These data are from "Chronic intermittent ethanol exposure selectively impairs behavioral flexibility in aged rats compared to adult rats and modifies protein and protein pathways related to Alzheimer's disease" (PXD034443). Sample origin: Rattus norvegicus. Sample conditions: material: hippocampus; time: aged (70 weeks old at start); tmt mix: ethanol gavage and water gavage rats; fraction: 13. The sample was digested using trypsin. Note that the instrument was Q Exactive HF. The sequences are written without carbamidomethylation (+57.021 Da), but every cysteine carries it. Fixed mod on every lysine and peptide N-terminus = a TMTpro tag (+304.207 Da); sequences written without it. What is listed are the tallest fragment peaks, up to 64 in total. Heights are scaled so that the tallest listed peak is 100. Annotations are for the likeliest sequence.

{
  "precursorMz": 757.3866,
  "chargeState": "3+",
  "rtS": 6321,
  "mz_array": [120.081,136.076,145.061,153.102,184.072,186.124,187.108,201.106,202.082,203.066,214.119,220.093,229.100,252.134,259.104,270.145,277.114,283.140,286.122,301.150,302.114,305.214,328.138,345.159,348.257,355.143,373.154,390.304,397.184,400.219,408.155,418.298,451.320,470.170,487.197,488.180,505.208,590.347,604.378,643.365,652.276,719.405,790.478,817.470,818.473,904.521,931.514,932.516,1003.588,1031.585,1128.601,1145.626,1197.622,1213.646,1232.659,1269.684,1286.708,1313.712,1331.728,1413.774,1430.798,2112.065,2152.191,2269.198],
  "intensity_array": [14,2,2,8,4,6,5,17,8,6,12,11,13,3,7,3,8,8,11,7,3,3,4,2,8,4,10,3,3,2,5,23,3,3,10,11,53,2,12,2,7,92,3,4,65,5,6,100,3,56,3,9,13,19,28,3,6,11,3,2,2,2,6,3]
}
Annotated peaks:
b5: 932.516
b3: 719.405
b4: 818.473
b6: 1031.585
y5: 505.208
b8: 1232.659
b1: 418.298
internal PM-28: 201.106
immonium F: 120.081
internal PM: 229.100
internal VN: 214.119
b2: 604.378
internal PMG: 286.122
b9-18: 1313.712
y2: 220.093
y5-17: 488.180
y5-18: 487.197
internal PMGS: 373.154
b7: 1145.626
y2-18: 202.082
internal VNS-18: 283.140
y3: 277.114
y6: 652.276
internal VNS: 301.150
y3-18: 259.104
y2-17: 203.066
internal VN-28: 186.124
internal SV: 187.108
y4: 408.155
a5: 904.521
b7-17: 1128.601
a1: 390.304
a6: 1003.588
cleaved tag: 305.214
a4: 790.478
internal WD: 302.114
b9: 1331.728
internal GS: 145.061
internal VNSV: 400.219
b10: 1430.798
b10-17: 1413.774
Peptide call: IWDVNVNSVVSTFPMGSN
Confidence: 0.99
Modifications: only the fixed ones
Molecular formula: C95[13C]7H157N23[15N]2O31S
Theoretical neutral mass: 2269.1374 Da
Precursor error: +0.3 ppm
Explained intensity: 85%
Protein: WD repeat-containing protein 1 (Wdr1, Q5RKI0)
Termini: one end was not made by the enzyme
Residues whose order the peaks leave open: S11-T12, S17-N18